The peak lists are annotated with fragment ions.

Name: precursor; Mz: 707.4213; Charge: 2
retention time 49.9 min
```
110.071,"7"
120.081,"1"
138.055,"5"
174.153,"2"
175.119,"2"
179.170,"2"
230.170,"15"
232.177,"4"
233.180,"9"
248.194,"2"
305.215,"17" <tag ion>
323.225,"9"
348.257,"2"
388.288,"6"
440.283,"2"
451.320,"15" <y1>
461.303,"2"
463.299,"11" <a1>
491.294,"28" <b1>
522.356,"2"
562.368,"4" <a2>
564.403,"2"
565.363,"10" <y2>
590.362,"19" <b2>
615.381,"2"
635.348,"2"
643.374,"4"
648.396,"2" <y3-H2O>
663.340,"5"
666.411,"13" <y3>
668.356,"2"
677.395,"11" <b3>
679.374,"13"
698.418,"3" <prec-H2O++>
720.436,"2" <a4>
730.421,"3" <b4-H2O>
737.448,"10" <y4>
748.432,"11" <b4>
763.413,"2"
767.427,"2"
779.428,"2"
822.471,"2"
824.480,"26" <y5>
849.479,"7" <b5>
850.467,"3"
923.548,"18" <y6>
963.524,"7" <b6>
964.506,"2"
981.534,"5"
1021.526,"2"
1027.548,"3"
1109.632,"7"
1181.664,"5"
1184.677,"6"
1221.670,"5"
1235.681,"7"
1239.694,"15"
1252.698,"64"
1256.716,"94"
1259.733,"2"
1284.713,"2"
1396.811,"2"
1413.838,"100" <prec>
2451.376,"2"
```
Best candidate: [TMTpro]-WVSATNK[TMTpro] 0.99
Modified residues: a TMTpro tag on the N-terminus and a TMTpro tag on K7 | Formula: C52[13C]14H106N12[15N]4O17 | Precursor error: +0.5 ppm | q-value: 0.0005

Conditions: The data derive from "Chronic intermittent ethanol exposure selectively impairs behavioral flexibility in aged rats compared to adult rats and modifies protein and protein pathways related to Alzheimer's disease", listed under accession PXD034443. The sample derives from Rattus norvegicus. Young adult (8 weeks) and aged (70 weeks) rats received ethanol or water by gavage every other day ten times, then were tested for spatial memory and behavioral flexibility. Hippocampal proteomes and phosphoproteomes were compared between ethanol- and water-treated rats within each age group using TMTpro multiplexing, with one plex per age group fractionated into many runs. Experimental condition: material: hippocampus; time: aged (70 weeks old at start); tmt mix: ethanol gavage and water gavage rats; fraction: 5. For digestion, trypsin was used. Measurements were performed with Q Exactive HF as the instrument.